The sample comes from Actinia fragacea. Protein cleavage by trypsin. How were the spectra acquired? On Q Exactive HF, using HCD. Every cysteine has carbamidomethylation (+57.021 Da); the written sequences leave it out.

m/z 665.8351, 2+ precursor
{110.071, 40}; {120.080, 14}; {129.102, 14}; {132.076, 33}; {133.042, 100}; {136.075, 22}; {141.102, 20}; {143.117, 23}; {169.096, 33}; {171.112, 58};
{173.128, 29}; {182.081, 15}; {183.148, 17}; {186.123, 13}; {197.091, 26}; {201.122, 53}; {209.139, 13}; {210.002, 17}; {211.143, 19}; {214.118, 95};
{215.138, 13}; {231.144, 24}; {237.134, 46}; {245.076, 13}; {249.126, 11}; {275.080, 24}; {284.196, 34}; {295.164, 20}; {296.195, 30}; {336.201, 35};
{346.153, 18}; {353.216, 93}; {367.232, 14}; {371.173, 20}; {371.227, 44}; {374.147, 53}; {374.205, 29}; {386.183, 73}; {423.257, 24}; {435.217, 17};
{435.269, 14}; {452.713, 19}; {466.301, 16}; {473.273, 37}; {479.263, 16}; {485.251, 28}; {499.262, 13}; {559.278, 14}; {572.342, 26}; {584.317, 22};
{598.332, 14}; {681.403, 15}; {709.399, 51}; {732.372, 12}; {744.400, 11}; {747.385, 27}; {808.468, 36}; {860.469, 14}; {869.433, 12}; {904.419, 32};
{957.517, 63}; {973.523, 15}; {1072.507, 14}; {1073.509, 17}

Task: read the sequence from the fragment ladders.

Precursor m/z = 665.8351, charge = 2+, neutral mass = 1329.656 Da.

y series read C-terminus first; origin at water plus a proton (19.018):
y2 249.126: +230.108 = maybe E + T, or M + V; order not shown
y3 386.183: +137.057 = H
y4 485.251: +99.068 = V
y5 584.317: +99.066 = V
y6 747.385: +163.068 = Y
y7 860.469: +113.084 = L/I
y8 957.517: +97.048 = P
Spacing between the final y ion and MH+: 373.15 = a stretch that the mass alone does not identify

b ladder, starting at 1.007 for a proton, read from the N-terminus:
b2 214.118: +213.111 = maybe G + R, or N + V; order not shown
b3 374.147: +160.029 = C(+57.02)

Putting the steps together: <gap 213.111>CPLYVVH<gap 230.108>. This is not a full sequence. Read L as L or I.

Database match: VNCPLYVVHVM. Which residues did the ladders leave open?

213.111 Da is VN, whose residues add up to 213.111.
230.108 Da is VM, whose residues add up to 230.109.
Peptide mass: 1329.657 Da (calculated).

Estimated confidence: 99%
Ions assigned: [(133.042, "immonium C(cam)"), (214.118, "b2"), (386.183, "y3"), (957.517, "y8"), (374.147, "b3"), (709.399, "int(PLYVVH)"), (110.071, "immonium H"), (473.273, "int(PLYV)"), (336.201, "int(VVH)"), (374.205, "int(PLY)"), (485.251, "y4"), (747.385, "y6"), (572.342, "int(PLYVV)"), (197.091, "b2-NH3"), (584.317, "y5"), (136.075, "immonium Y"), (371.173, "int(CPL)"), (346.153, "a3"), (479.263, "y8^2+"), (860.469, "y7"), (559.278, "y9^2+"), (435.269, "int(VVHV)"), (499.262, "int(YVVH)"), (186.123, "a2"), (249.126, "y2")]